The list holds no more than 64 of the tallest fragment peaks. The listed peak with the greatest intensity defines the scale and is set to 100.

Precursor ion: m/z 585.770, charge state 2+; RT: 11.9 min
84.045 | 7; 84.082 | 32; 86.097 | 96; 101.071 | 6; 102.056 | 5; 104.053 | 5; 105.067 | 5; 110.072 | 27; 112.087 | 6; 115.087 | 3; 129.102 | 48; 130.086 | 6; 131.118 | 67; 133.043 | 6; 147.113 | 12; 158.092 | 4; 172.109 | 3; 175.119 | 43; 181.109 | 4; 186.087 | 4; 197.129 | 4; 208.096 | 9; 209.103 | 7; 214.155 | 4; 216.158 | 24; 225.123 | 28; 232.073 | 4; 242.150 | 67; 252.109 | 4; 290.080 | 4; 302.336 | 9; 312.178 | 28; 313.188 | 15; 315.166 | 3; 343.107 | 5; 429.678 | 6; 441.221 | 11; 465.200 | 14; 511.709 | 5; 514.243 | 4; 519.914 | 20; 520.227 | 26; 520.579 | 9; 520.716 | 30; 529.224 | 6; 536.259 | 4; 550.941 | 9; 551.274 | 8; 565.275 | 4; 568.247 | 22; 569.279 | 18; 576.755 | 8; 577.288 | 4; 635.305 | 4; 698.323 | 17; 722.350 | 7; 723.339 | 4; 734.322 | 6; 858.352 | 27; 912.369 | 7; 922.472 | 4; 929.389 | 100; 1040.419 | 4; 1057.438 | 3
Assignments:
  175.119 y1+
  312.178 y2+
  441.221 y3+
  569.279 y4+
  698.323 y5+
  858.352 y6+
  429.678 y6++
  929.389 y7+
  465.200 y7++
  1057.438 y8+
  529.224 y8++
  242.150 b2+
  313.188 b3+
  158.092 y1-NH3+
  551.274 y4-H2O+
  912.369 y7-NH3+
  1040.419 y8-NH3+
  520.227 y8-H2O++
  520.716 y8-NH3++
  225.123 b2-NH3+
  214.155 a2+
  232.073 AC(cam) internal
  290.080 C(cam)E internal
  84.045 Imm-E-H2O
  86.097 Imm-L/I
  101.071 Imm-Q
  102.056 Imm-E
  110.072 Imm-H
  112.087 Imm-R-NH3
  133.043 Imm-C(cam)
Peptide: LQAC(cam)EQEHR (prob. 0.99)
Monoisotopic mass: 1169.5248 Da
Explained intensity: 63%
Bonds covered: 8 of 8
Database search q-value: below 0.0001
Precursor neutral mass: 1169.525 Da

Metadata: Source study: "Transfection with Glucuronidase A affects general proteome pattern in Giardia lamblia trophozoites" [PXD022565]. The sample analysed here came from Giardia duodenalis assemblage B. The sample: strain: WBC6; material: trophozoites; genotype: wild type (untransfected); medium: modified TYI-S-33. Proteolysis: trypsin. Precursors were fragmented using HCD; instrument: Q Exactive HF.